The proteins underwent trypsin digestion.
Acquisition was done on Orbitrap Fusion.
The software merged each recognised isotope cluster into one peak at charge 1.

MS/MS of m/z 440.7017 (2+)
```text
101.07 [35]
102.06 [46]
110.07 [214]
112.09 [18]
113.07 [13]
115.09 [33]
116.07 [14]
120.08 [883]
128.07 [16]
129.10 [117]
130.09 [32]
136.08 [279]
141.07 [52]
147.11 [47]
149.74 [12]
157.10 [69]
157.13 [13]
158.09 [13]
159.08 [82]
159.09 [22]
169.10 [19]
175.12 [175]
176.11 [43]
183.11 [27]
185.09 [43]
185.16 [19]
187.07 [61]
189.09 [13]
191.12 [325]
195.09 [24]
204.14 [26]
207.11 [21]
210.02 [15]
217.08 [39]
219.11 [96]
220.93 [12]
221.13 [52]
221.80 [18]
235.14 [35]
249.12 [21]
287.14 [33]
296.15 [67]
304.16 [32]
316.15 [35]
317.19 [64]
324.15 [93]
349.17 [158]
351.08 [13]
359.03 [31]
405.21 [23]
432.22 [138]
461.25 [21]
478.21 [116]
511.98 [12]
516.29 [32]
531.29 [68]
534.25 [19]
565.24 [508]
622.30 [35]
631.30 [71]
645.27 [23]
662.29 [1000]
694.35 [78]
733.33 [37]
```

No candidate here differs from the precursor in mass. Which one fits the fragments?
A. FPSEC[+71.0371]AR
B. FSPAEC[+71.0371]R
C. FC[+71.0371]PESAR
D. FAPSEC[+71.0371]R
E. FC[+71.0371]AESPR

The peptide is FAPSEC[+71.0371]R (D).

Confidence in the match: good
What each peak is:
662.29,y5
120.08,Imm-F
565.24,y4
191.12,a2
175.12,y1
349.17,y2
478.21,y3
219.11,b2
157.10,internal PS-CO
102.06,Imm-E
185.09,internal PS
217.08,internal SE
733.33,y6
645.27,y5-NH3
169.10,internal AP
112.09,Imm-R-NH3
158.09,y1-NH3
189.09,internal SE-CO